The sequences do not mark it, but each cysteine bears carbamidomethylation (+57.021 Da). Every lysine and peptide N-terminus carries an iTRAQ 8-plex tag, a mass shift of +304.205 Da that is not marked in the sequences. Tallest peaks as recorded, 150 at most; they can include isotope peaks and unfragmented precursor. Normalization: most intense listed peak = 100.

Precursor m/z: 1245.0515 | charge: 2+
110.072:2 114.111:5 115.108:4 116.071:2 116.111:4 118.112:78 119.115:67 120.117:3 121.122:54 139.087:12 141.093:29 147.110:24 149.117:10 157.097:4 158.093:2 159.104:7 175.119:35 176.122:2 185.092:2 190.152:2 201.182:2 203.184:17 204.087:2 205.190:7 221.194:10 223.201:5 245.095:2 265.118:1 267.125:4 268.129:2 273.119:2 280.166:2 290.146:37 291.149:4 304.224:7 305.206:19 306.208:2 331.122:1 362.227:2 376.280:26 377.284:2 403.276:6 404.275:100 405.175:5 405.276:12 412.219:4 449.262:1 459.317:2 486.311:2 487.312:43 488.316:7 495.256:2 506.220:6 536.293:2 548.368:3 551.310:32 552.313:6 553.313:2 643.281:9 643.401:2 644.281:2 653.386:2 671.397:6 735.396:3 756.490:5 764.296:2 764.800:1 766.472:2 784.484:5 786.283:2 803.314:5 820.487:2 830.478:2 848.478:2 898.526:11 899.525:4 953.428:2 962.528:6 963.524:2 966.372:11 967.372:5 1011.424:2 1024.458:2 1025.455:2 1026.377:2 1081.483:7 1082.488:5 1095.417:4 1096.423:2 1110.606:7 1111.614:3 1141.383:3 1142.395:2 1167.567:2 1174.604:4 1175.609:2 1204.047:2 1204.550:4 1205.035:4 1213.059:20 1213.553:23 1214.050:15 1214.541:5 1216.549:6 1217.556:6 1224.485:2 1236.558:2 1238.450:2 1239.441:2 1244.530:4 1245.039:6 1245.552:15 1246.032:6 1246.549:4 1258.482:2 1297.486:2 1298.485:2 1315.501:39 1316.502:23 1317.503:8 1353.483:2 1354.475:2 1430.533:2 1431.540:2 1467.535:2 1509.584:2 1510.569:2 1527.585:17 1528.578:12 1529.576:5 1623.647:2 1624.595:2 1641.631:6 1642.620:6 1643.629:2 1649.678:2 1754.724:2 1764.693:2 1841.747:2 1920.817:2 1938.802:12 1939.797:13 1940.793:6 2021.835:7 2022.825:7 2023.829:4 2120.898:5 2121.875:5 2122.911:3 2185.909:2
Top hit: VM(ox)PSINPDGYEYCHTDDR
How sure: high, 99%
Other contenders: none close
Chemical formula: C98[13C]7H157N28[15N]O37S2 | Intensity explained: 69% | Backbone bonds with an ion: 17 of 17 | Protein's organism: Penaeus vannamei | Order taken from the database: none
Fragment annotation: y_1 (175.119), y_2 (290.146), y_3 (405.175), y_4 (506.220), y_5 (643.281), y_6 (803.314), y_7 (966.372), y_8 (1095.417), y_9 (1258.482), y_10 (1315.501), y_11 (1430.533), y_12 (1527.585), y_12(2+) (764.296), y_13 (1641.631), y_14 (1754.724), y_15 (1841.747), y_16 (1938.802), b_1 (404.275), b_2 (551.310), b_4 (735.396), b_5 (848.478), b_6 (962.528), b_8 (1174.604), y_1-NH3 (158.093), y_2-NH3 (273.119), y_6-NH3 (786.283), y_10-H2O (1297.486), y_10-NH3 (1298.485), y_12-H2O (1509.584), y_12-NH3 (1510.569), y_13-NH3 (1624.595), y_16-H2O (1920.817), y_17-CH4SO (2021.835), b_5-CH4SO (784.484), b_5-H2O (830.478), b_6-CH4SO (898.526), b_8-CH4SO (1110.606), a_1 (376.280), a_5 (820.487), prec-CH4SO(2+) (1213.059), prec-NH3(2+) (1236.558), int. PS-CO (157.097), int. PS (185.092), int. M(ox)P (245.095), int. PSIN (412.219), imm. H (110.072), reporter (114.111), reporter (115.108), reporter (116.111), reporter (118.112), reporter (119.115), reporter (120.117), reporter (121.122), y_1 13C (176.122), y_2 13C (291.149), a_1 13C (377.284), b_1 13C (405.276), b_2 13C (552.313), b_2 13C2 (553.313), y_5 13C (644.281), y_12(2+) 13C (764.800), b_6-CH4SO 13C (899.525), b_6 13C (963.524), y_7 13C (967.372), y_8 13C (1096.423), b_8-CH4SO 13C (1111.614), b_8 13C (1175.609), prec-CH4SO(2+) 13C (1213.553), prec-CH4SO(2+) 13C2 (1214.050), y_10 13C (1316.502), y_10 13C2 (1317.503), y_11 13C (1431.540), y_12 13C (1528.578), y_12 13C2 (1529.576), y_13 13C (1642.620), y_13 13C2 (1643.629), y_16 13C (1939.797), y_16 13C2 (1940.793), y_17-CH4SO 13C (2022.825), y_17-CH4SO 13C2 (2023.829)

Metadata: Sample source (organism): Penaeus vannamei. Experimental condition: material: hepatopancreas; treatment: white spot syndrome virus infection; time: 12 h post infection. Cleavage enzyme: trypsin. Mass spectrometer used: Q Exactive HF.